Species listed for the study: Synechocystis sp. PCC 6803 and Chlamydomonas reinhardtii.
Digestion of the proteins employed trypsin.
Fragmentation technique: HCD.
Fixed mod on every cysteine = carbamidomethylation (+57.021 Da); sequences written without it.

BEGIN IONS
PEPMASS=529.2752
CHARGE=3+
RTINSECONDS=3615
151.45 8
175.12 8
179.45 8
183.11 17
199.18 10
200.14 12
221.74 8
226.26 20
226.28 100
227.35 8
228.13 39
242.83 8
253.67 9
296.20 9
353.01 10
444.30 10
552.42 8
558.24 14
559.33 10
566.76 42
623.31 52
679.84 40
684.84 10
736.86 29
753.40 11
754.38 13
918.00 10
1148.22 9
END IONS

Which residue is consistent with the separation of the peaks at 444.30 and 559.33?
The gap is 115.03, which matches aspartate (D), residue mass 115.03.

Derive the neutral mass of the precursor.
The neutral mass is 1584.804 Da, from (m/z − 1.00728) × 3.

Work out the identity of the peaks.
ion	m/z
y1	175.12
y3	444.30
y4	559.33
y9^2+	566.76
y10^2+	623.31
y11^2+	679.84
y12^2+	736.86
b2	228.13
y6-18	753.40
y6-17	754.38
y9-17^2+	558.24
a2	200.14

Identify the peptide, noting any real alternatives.
LNLINCSPDDIRR
Chance of being right: 0.99
Lower-ranked matches: none found

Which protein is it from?
Glycerol-3-phosphate dehydrogenase [NAD(+)] (A0A0B5KYA7, Chlamydomonas reinhardtii), residues 141 to 153 (not unique: other genes encoding it, 2).

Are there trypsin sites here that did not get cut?
Total missed: 1 (after R12).

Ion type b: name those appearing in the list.
b2.

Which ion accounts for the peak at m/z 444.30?
m/z 444.30: y3, the last 3 residues (IRR), charge 1+.